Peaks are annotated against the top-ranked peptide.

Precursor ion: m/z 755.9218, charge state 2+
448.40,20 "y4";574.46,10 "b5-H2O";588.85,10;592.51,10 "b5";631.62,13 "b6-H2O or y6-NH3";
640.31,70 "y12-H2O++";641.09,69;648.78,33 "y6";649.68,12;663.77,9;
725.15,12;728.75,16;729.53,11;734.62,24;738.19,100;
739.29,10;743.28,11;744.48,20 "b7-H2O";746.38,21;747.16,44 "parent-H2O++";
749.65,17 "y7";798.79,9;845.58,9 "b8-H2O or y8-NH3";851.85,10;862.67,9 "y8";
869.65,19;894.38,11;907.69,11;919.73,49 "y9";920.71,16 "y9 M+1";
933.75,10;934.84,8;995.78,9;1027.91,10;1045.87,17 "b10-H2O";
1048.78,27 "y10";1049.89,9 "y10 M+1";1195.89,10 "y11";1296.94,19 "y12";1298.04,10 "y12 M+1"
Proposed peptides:
  ITTFEGLTSISLTK | 0.99
Modified residues: none
Error: +0.0 ppm
Bonds covered: 8 of 13
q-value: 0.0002
Organism: Selaginella moellendorffii
Precursor neutral mass: 1509.829 Da
Order not shown by the fragments: I1-T2, S9-I10, S11-K14

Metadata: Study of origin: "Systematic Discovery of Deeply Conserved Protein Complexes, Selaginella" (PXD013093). This sample is of Selaginella moellendorffii origin. The sample: run type: fraction series; material: green tissue; extract: native protein extract, size exclusion chromatography; fraction: SEC fraction 05. Protein digestion was performed with trypsin. For these measurements the instrument was Orbitrap Fusion Lumos. Fragments were measured at unit resolution, so match them within 0.5 m/z.